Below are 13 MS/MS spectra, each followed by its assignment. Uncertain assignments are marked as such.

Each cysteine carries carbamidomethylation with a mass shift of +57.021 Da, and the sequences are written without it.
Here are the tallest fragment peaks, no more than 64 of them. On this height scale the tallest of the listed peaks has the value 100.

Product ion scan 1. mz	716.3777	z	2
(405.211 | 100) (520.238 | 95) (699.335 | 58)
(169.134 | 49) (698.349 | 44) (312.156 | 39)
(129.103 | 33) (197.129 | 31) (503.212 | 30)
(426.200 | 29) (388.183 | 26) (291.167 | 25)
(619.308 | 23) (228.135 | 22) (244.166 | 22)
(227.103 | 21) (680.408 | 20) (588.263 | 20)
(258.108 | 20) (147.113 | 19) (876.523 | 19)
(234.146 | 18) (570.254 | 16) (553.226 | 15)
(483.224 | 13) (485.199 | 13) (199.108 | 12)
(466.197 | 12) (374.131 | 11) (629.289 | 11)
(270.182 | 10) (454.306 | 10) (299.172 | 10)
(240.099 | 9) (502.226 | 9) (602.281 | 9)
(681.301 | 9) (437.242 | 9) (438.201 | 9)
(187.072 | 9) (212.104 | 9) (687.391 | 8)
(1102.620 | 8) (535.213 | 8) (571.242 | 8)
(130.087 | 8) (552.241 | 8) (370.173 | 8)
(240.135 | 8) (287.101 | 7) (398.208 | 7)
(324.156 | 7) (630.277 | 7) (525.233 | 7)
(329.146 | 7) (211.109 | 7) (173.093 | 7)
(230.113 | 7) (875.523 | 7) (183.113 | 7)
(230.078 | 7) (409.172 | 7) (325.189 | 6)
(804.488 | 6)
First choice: EGAAPEPVPEPIPK with an M+1 precursor
How sure: 99%
Modifications: none
Elemental formula: C65H103N15O21
Stretches of unproven order: E1-G2, P7-V8, P9-E10, P11-I12
Fragment ions:
129.10 y1-H2O
130.09 y1-NH3
147.11 y1
187.07 b2
230.11 a3
240.10 b3-H2O
244.17 y2
258.11 b3
329.15 b4
398.21 a5
426.20 b5
454.31 y4
680.41 y6
876.52 y8
1102.62 y10

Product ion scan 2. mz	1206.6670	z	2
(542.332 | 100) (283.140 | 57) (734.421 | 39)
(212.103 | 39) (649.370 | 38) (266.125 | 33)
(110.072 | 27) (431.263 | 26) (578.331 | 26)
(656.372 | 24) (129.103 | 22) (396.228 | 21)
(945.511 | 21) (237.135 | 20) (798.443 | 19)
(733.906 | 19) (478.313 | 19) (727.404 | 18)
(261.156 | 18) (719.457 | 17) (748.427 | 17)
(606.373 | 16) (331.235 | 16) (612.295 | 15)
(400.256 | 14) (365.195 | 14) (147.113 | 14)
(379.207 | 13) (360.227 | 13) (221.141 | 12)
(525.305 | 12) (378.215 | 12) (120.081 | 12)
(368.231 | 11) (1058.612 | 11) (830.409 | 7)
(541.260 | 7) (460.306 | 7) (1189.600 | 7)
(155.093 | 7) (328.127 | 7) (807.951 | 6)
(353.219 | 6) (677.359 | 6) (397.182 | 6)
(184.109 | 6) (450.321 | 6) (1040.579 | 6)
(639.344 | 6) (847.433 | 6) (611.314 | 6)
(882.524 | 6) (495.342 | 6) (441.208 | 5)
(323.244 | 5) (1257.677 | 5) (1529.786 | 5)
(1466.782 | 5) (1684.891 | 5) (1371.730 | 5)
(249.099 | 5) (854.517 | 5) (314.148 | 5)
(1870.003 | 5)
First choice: KLVHQLYSANQALFAANPNALK with an M+1 precursor
How sure: 99%
Modifications: none
Elemental formula: C110H175N31O30
Stretches of unproven order: K1-H4, S8-A9, Q11-A12, P18-N19, A20-L21
Fragment ions:
110.07 immonium H
120.08 immonium F
129.10 y1-H2O
147.11 y1
184.11 NP-CO internal
212.10 NP internal
237.14 VH internal
266.13 HQ internal
283.14 ANP internal
323.24 b3-H2O
331.24 y3
365.20 VHQ internal
379.21 HQL internal
397.18 ANPN internal
450.32 a4
460.31 b4-H2O
478.31 b4
525.31 y5-NH3
542.33 y5
606.37 b5
639.34 y6-NH3
656.37 y6
677.36 b12 2+
719.46 b6
727.40 y7
733.91 b13 2+
798.44 y8
854.52 a7
882.52 b7
945.51 y9
1040.58 b9
1058.61 y10
1257.68 y12
1371.73 y13
1529.79 y15
1684.89 b15
1870.00 b17

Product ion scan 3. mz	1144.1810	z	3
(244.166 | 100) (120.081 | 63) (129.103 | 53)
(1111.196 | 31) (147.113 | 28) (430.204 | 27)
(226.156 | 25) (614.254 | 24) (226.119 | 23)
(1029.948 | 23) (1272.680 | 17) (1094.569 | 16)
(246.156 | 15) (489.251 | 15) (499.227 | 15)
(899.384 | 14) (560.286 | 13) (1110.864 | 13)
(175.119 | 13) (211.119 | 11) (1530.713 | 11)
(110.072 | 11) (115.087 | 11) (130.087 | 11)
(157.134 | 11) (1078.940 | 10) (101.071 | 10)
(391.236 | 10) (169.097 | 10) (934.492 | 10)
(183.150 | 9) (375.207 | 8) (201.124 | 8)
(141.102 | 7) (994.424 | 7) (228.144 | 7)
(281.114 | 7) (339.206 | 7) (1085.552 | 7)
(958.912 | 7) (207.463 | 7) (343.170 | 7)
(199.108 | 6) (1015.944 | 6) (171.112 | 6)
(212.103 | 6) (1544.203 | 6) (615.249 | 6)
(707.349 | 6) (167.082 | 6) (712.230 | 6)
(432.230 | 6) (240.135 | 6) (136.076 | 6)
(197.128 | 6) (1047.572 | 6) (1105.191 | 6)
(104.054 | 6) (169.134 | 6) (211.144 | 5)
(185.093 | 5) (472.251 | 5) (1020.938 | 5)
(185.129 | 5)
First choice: ARSDS(ph)DVADRNQGGSTGMEAAPQLGGLFAGGMPK with an M+2 precursor
How sure: 90%
Also possible: ARS(ph)DSDVADRNQGGSTGMEAAPQLGGLFAGGMPK with an M+2 precursor 5%
These differ only in where the modification sits.
Modifications: phosphorylation on S5
Elemental formula: C137H223N44O53PS2
Stretches of unproven order: A1-R2, S3-D4, S5-D6, V7-A21, P22-Q23, G25-L27
Fragment ions, assuming the first:
101.07 immonium Q
104.05 immonium M
120.08 immonium F
129.10 y1-H2O
130.09 y1-NH3
141.10 AP-CO internal
147.11 y1
169.10 AP internal
171.11 VA internal
211.12 b2-NH3
226.12 PQ internal
226.16 y2-H2O
228.14 b2
240.14 AAP internal
244.17 y2
339.21 PQL internal
375.21 y3
430.20 b4
432.23 y4
489.25 y5
499.23 b5-H3PO4
560.29 y6
614.25 b6-H3PO4
707.35 y7
712.23 b6
899.38 b9-H3PO4
934.49 y10
958.91 b19-H3PO4 2+
994.42 b20-H3PO4 2+
1029.95 b21-H3PO4 2+
1047.57 y11
1078.94 b21 2+
1110.86 parent-H3PO4 3+
1111.20 parent-H3PO4 3+ 13C
1272.68 y13
1544.20 b32-H3PO4 2+

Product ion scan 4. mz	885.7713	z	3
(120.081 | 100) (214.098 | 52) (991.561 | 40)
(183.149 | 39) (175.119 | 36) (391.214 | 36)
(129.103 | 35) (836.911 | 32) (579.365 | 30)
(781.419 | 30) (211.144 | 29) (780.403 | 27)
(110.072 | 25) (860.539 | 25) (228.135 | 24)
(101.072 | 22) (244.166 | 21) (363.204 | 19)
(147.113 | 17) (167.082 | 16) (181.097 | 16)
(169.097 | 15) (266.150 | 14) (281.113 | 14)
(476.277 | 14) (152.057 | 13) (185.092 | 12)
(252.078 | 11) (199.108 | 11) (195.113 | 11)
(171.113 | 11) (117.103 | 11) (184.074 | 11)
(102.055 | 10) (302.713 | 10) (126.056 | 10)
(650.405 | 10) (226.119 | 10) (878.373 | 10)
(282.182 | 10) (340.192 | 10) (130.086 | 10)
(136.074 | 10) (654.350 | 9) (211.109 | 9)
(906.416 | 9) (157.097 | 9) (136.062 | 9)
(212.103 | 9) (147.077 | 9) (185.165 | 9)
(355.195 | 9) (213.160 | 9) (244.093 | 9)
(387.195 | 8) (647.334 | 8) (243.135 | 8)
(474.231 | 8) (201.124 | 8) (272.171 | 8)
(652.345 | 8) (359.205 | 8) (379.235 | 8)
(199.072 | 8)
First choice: KSNS(ph)VQS(ph)LPSPPPAIPLPPLPSDR with an M+1 precursor
How sure: 15%
Also possible: KSNSVQS(ph)LPS(ph)PPPAIPLPPLPSDR with an M+1 precursor 15%; KSNS(ph)VQSLPS(ph)PPPAIPLPPLPSDR with an M+1 precursor 15%; KS(ph)NSVQS(ph)LPSPPPAIPLPPLPSDR with an M+1 precursor 5%; none of these 50%
These differ only in where the modification sits.
Fragment ions, assuming the first:
101.07 immonium Q
175.12 y1
199.11 b2-NH3
391.21 y7 2+
474.23 y4
781.42 y7
906.42 b8-H3PO4
991.56 y9

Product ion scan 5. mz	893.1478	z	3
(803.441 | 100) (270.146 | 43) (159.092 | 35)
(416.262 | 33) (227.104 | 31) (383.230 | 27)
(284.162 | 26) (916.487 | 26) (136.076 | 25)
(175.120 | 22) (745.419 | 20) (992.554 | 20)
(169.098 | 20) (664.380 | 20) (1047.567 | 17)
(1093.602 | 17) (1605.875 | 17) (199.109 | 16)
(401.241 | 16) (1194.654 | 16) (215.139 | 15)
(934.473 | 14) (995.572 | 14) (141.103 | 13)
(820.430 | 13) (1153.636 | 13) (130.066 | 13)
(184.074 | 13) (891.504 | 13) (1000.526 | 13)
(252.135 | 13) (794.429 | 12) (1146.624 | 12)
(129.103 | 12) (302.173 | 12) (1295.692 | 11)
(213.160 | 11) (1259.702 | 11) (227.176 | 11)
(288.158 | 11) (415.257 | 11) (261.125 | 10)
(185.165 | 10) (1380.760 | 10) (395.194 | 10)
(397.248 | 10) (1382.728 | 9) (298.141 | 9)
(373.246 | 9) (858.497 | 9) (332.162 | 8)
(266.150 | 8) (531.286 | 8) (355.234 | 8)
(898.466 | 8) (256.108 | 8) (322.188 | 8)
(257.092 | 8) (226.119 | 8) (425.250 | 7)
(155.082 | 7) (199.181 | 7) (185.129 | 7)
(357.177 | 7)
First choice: VSTLIYPAPEPGAGGLGTHLTLDLAGR with an M+1 precursor
How sure: 99%
Modifications: none
Elemental formula: C120H194N32O37
Stretches of unproven order: V1-T3, I5-Y6, P7-A8, P9-E10, P11-A13, G14-L16, G17-T18, T21-L22, L24-G26
Fragment ions:
136.08 immonium Y
155.08 PG internal
169.10 b2-H2O
175.12 y1
185.13 LA internal
199.11 PE-CO internal
199.18 LI-CO internal
215.14 TL internal
226.12 PGA internal
227.10 PE internal
227.18 LI internal
261.13 YP internal
266.15 y5 2+
270.15 b3-H2O
284.16 STL-H2O internal
288.16 b3
298.14 APE internal
302.17 STL internal
332.16 YPA internal
357.18 DLAG internal
373.25 a4
383.23 b4-H2O
395.19 PAPE internal
401.24 b4
415.26 STLI internal
416.26 y4
531.29 y5
745.42 y7
794.43 y17-H2O 2+
803.44 y17 2+
858.50 y8
916.49 y19 2+
995.57 y9
1000.53 y21 2+
1153.64 y11
1380.76 y14
1605.88 y17

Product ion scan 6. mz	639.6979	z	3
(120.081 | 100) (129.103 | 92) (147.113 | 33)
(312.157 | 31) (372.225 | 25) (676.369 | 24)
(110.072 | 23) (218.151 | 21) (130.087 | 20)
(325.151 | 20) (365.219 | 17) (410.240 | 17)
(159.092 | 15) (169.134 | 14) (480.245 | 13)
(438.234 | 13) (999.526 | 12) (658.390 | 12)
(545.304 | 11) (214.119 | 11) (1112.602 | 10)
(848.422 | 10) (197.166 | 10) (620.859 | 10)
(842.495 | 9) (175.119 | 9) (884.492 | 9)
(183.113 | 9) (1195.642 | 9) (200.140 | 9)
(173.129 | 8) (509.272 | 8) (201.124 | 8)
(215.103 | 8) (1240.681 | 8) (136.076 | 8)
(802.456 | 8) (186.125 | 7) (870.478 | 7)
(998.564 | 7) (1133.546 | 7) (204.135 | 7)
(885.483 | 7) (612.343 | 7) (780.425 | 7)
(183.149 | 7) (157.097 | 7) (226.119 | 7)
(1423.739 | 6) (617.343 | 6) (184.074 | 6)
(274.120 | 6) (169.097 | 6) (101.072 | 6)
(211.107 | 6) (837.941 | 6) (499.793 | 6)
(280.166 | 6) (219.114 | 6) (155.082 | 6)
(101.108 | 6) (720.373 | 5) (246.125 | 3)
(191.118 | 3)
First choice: KLDARPGLFLEPVDFAK with an M+1 precursor
How sure: 99%
Modifications: none
Elemental formula: C90H142N22O24
Stretches of unproven order: K1-L2, A4-F9, L10-E11, P12-V13
Fragment ions:
101.11 a1
120.08 immonium F
129.10 y1-H2O
130.09 y1-NH3
147.11 y1
183.11 y3 2+
200.14 y2-H2O
201.12 y2-NH3
218.15 y2
312.16 PVD internal
365.22 y3
410.24 b4-H2O
480.25 y4
499.79 b9 2+
612.34 b11-NH3 2+
620.86 b11 2+
676.37 y6
780.43 y14 2+
837.94 y15 2+
885.48 b16 2+
998.56 b9
1240.68 b11

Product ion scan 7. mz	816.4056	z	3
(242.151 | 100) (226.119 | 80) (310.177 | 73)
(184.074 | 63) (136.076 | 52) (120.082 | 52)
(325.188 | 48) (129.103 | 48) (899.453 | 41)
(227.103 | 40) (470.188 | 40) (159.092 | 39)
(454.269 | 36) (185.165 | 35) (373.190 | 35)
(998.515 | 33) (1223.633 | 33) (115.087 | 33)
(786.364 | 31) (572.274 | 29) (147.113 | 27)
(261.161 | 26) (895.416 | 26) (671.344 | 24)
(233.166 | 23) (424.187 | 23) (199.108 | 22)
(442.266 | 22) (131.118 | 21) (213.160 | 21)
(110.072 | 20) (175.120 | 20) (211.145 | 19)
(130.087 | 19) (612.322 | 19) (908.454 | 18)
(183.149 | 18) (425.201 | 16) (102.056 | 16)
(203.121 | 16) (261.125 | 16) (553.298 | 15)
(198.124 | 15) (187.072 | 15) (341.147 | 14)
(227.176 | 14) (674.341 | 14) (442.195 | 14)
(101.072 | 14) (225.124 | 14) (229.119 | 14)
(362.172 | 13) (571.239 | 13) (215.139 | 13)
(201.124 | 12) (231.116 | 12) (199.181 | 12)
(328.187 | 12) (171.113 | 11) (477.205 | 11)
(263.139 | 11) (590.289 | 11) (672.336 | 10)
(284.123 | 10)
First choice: LQM(ox)VYTPEGGEPQVIDVFDYK with an M+3 precursor
How sure: 90%
Modifications: oxidation on M3
Elemental formula: C111H166N24O36S
Stretches of unproven order: L1-Q2, M3-E11, P12-Q13
Fragment ions:
101.07 immonium Q
102.06 immonium E
120.08 immonium F
129.10 y1-H2O
130.09 y1-NH3
136.08 immonium Y
147.11 y1
225.12 b2-NH3
242.15 b2
284.12 PEG internal
310.18 y2
325.19 b3-CH4SO
328.19 VID internal
341.15 PEGG internal
362.17 YTP internal
425.20 y3
470.19 PEGGE internal
553.30 PQVID internal
572.27 y4
612.32 y10 2+
671.34 y5
786.36 y6
899.45 y7
998.52 y8
1223.63 y10

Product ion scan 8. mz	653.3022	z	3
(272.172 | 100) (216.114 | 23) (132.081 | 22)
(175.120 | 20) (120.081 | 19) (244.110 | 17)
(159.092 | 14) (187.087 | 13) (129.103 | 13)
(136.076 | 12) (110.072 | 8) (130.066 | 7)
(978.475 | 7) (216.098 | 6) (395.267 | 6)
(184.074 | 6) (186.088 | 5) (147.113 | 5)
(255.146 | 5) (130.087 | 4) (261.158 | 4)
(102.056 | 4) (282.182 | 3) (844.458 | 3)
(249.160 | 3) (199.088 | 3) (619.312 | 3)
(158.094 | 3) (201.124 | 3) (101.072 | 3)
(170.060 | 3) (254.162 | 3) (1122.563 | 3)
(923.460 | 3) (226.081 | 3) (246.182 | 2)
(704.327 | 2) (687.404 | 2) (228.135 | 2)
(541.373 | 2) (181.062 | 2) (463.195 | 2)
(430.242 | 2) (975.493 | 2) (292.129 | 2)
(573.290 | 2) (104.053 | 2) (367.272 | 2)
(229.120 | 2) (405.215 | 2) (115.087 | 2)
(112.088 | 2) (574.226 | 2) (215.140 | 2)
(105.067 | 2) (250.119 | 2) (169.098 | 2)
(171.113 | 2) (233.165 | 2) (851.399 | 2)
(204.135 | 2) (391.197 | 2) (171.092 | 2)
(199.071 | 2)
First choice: GWENANYFMSELKDPR with an M+1 precursor
How sure: 75%
Also possible: none of these 25%
Fragment ions:
102.06 immonium E
104.05 immonium M
112.09 immonium R-NH3
120.08 immonium F
136.08 immonium Y
158.09 y1-NH3
159.09 immonium W
175.12 y1
186.09 NA internal
216.11 a2
244.11 b2
254.16 y2-H2O
255.15 y2-NH3
272.17 y2
463.20 NANY internal
844.46 y7
975.49 y8
1122.56 y9

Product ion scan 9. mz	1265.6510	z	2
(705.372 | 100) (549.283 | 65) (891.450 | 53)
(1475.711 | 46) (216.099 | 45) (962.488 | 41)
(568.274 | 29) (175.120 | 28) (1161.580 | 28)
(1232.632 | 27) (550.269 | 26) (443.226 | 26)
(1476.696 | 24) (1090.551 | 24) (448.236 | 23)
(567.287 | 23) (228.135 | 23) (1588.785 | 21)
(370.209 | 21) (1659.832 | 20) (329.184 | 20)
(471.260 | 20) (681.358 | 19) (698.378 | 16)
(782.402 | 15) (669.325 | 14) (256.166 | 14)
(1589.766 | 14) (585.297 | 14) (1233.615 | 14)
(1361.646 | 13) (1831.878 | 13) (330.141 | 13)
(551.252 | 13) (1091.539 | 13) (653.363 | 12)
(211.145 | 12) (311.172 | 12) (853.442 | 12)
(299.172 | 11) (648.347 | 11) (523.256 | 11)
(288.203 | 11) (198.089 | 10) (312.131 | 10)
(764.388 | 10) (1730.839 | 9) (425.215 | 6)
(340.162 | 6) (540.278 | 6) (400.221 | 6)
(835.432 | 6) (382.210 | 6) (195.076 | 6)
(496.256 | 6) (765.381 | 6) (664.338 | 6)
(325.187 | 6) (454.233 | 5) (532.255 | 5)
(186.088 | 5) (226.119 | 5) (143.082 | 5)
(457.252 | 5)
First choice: AALNTNITAAINEAAQAWGVTCLR with an M+1 precursor
How sure: 99%
Modifications: only the fixed ones
Elemental formula: C108H177N33O35S
Stretches of unproven order: none
Fragment ions:
143.08 b2
175.12 y1
198.09 NT-H2O internal
216.10 NT internal
228.14 LN internal
256.17 b3
288.20 y2
299.17 ALN internal
311.17 LNT-H2O internal
312.13 NTN-H2O internal
329.18 LNT internal
330.14 NTN internal
370.21 b4
400.22 ALNT internal
443.23 LNTN internal
448.24 y3
454.23 b5-NH3
471.26 b5
532.26 y4-NH3
549.28 y4
567.29 b6-H2O
568.27 b6-NH3
585.30 b6
648.35 y5
681.36 b7-NH3
698.38 b7
705.37 y6
782.40 b8-NH3
853.44 b9-NH3
891.45 y7
962.49 y8
1090.55 y9
1161.58 y10
1232.63 y11
1361.65 y12
1475.71 y13
1588.79 y14
1659.83 y15
1730.84 y16
1831.88 y17

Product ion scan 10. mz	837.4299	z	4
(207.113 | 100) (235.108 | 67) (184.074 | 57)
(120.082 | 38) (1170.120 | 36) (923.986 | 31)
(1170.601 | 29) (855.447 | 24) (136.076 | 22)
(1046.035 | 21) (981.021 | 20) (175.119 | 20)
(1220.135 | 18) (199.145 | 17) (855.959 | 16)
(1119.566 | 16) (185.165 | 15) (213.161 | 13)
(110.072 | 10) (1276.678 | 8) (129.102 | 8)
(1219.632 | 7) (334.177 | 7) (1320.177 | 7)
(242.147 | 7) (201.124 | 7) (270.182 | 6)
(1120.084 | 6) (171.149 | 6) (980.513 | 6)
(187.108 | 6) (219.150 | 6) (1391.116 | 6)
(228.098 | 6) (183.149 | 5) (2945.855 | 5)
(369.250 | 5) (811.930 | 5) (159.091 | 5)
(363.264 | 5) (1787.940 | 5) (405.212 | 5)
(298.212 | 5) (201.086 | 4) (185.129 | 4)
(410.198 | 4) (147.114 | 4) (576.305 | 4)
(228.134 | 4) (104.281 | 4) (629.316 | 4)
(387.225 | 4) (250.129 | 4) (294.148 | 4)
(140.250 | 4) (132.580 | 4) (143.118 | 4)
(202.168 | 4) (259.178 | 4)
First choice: SFVSSAESLVTFMLHSSAAILNQETHNLRR with an M+1 precursor
How sure: 90%
Modifications: none
Elemental formula: C145H233N43O46S
Stretches of unproven order: S1-F2, S4-L9, S17-R29
Fragment ions:
110.07 immonium H
120.08 immonium F
175.12 y1
185.13 AI internal
187.11 VS internal
201.09 AE internal
201.12 SL internal
207.11 a2
228.13 LN internal
235.11 b2
298.21 AIL internal
334.18 b3
369.25 AAIL internal
811.93 y14 2+
855.45 y15 2+
923.99 y16 2+
980.51 y17 2+
981.02 y17 2+ 13C
1046.04 y18 2+
1119.57 y19 2+
1170.12 y20 2+
1219.63 y21 2+
1220.14 y21 2+ 13C

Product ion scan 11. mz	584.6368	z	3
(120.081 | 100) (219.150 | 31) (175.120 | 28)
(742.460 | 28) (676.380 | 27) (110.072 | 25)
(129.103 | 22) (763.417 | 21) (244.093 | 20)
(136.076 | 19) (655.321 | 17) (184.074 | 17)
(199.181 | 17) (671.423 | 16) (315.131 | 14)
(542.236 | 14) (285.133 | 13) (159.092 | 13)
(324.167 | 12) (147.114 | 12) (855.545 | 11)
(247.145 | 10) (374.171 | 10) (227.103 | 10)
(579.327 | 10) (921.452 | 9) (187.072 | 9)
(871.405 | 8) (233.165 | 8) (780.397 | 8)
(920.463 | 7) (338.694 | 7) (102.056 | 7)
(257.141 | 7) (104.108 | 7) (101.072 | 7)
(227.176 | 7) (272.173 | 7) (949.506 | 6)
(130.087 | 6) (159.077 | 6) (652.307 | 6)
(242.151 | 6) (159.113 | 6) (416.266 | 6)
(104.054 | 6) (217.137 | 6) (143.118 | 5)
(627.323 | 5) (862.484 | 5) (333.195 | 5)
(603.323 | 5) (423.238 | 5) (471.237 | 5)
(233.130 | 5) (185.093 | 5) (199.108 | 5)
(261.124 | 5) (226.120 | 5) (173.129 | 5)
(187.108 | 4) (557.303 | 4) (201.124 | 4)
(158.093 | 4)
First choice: HFAGELFSVSPYLQR with an M+1 precursor
How sure: 99%
Modifications: none
Elemental formula: C82H119N21O22
Stretches of unproven order: H1-F2, A3-E5, L13-Q14
Fragment ions:
101.07 immonium Q
102.06 immonium E
110.07 immonium H
120.08 immonium F
136.08 immonium Y
158.09 y1-NH3
159.08 GE-CO internal
159.11 SV-CO internal
175.12 y1
185.09 SP internal
187.07 GE internal
187.11 SV internal
233.13 PY-CO internal
242.15 LQ internal
257.14 a2
261.12 PY internal
285.13 b2
338.69 y5 2+
416.27 y3
542.24 b5
579.33 y4
627.32 a6
655.32 b6
676.38 y5
763.42 y6
862.48 y7
871.41 b8-H2O
949.51 y8

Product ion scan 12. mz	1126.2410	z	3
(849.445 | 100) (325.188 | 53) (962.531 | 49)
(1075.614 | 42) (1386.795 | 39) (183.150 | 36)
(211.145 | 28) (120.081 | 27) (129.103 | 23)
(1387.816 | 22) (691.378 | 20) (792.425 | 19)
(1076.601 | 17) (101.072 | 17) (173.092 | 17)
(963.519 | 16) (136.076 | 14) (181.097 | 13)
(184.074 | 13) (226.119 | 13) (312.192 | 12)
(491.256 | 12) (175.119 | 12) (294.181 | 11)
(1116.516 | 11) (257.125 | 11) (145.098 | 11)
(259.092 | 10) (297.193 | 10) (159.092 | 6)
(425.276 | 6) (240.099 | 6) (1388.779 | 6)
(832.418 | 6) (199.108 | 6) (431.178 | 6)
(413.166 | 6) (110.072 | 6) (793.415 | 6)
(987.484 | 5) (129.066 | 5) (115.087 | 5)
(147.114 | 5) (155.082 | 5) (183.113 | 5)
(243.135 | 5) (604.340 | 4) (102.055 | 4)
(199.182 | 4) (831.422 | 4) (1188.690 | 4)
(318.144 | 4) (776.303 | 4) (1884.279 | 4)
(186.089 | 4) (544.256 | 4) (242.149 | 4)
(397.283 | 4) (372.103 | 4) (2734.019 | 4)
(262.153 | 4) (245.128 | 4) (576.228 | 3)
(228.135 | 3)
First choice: TAEELEKWEGSEQFPLNPTLLLGTSIQTSR with an M+2 precursor
How sure: 65%
Also possible: TAEELEKWEGSEQFPLN(deam)PTLLLGTSIQTSR with an M+1 precursor 25%; TAEELEKWEGSEQ(deam)FPLNPTLLLGTSIQTSR with an M+1 precursor 10%
The 1 Da shift has two readings: isotope or deamidation.
Fragment ions, assuming the first:
101.07 immonium Q
102.06 immonium E
120.08 immonium F
145.10 a2
155.08 b2-H2O
159.09 immonium W
173.09 b2
175.12 y1
181.10 PT-H2O internal
183.15 PL-CO internal
199.11 PT internal
211.15 PL internal
228.14 LN internal
242.15 IQ internal
243.14 EL internal
245.13 y2-NH3
259.09 EE internal
262.15 y2
294.18 PTL-H2O internal
312.19 PTL internal
325.19 PLN internal
397.28 LLLG internal
413.17 b4-H2O
425.28 PTLL internal
431.18 b4
491.26 y4
544.26 b5
604.34 y5
691.38 y6
792.43 y7
831.42 y8-H2O
832.42 y8-NH3
849.45 y8
962.53 y9
987.48 b8
1075.61 y10
1116.52 b9
1188.69 y11
1386.80 y13

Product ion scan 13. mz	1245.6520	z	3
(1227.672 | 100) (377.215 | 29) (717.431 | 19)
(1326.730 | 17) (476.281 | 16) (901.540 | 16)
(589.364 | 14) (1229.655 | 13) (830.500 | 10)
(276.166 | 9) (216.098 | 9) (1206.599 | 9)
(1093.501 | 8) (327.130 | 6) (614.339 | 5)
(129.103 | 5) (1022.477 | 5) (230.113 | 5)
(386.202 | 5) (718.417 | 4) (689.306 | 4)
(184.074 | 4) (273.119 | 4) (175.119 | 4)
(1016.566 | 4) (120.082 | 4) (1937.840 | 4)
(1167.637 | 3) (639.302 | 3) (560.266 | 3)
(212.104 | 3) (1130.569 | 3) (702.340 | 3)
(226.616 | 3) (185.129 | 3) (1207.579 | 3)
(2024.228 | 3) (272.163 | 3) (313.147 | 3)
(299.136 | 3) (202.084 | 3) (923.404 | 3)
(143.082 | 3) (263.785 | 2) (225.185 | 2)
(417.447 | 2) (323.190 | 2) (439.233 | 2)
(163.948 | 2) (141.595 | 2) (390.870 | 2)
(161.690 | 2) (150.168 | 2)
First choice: GGKESTESFVAISTAISNALSQTQVPNDAIQLVTTR with an M+1 precursor
How sure: 90%
Also possible: GGKESTESFVAISTAISN(deam)ALSQTQVPNDAIQLVTTR 5%
The 1 Da shift has two readings: isotope or deamidation.
Modifications: none
Elemental formula: C159H265N45O58
Stretches of unproven order: G1-S5, S8-F9, S13-Q24, P26-N27
Fragment ions, assuming the first:
120.08 immonium F
175.12 y1
185.13 AI internal
212.10 PN internal
216.10 SQ internal
230.11 b5 2+
273.12 SNA internal
276.17 y2
327.13 PND internal
377.22 y3
386.20 AISN internal
476.28 y4
560.27 b6
589.36 y5
614.34 y11 2+
689.31 b7
717.43 y6
830.50 y7
901.54 y8
923.40 b9
1016.57 y9
1022.48 b10
1093.50 b11
1206.60 b12
1227.67 y11
1326.73 y12

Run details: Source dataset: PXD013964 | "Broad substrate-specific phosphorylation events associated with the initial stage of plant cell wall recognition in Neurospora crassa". Taxon: Neurospora crassa. Digested with trypsin. Analysis was carried out on Q Exactive.